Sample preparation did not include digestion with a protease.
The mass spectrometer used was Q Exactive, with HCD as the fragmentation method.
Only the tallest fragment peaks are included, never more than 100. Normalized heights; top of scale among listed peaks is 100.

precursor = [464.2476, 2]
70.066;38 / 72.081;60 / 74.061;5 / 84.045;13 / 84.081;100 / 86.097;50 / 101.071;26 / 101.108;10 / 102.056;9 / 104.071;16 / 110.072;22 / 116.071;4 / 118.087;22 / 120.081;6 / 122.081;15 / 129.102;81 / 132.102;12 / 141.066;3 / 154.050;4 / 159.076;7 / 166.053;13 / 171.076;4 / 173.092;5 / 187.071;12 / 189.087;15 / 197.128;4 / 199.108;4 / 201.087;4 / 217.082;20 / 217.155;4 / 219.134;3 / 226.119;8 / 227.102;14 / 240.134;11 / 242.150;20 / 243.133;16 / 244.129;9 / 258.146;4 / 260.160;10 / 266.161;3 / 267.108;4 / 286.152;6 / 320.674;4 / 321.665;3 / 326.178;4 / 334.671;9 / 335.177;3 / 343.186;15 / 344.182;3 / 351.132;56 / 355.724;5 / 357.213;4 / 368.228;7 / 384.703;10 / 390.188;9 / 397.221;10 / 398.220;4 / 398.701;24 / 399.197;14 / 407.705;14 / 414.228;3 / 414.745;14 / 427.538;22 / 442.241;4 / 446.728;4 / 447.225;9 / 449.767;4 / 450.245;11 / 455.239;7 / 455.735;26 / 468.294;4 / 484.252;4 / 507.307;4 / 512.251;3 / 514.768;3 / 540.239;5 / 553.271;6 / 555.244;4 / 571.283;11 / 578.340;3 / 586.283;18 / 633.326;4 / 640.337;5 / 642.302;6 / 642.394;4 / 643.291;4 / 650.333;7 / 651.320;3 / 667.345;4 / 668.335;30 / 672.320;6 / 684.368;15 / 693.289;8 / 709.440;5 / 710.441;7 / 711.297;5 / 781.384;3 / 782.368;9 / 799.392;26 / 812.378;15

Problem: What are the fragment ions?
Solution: y1 +L = 132.10, y2 +Q = 260.16, y3 +H = 397.22, y4 +S = 484.25, y5 +S = 571.28, y6 +L = 684.37, y7 +D = 799.39, b2 +KD = 244.13, b3 +L = 357.21, b6 +SSH = 668.34, b6²⁺ = 334.67, b7²⁺ +Q = 398.70, y2-H2O = 242.15, y2-NH3 = 243.13, y5-H2O = 553.27, y6-NH3 = 667.35, y7-H2O = 781.38, y7-NH3 = 782.37, b2-H2O = 226.12, b2-NH3 = 227.10, b7-NH3²⁺ = 390.19, a1 = 101.11, a6 = 640.34, precursor-H2O²⁺ = 455.24, precursor-NH3²⁺ = 455.74, immonium Q-NH3 = 84.05, immonium K-NH3 = 84.08, immonium L/I = 86.10, immonium Q = 101.07, immonium H = 110.07

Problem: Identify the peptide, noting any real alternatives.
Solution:
1. KDLSSHQL [99%]
Probable co-eluting peptide: KEPSSGPEV, charge 2, m/z 465.23; its peaks: y1 = 118.09, b2 = 258.15, y3 = 344.18, b6 = 586.28, y7 = 672.32, b8 = 812.38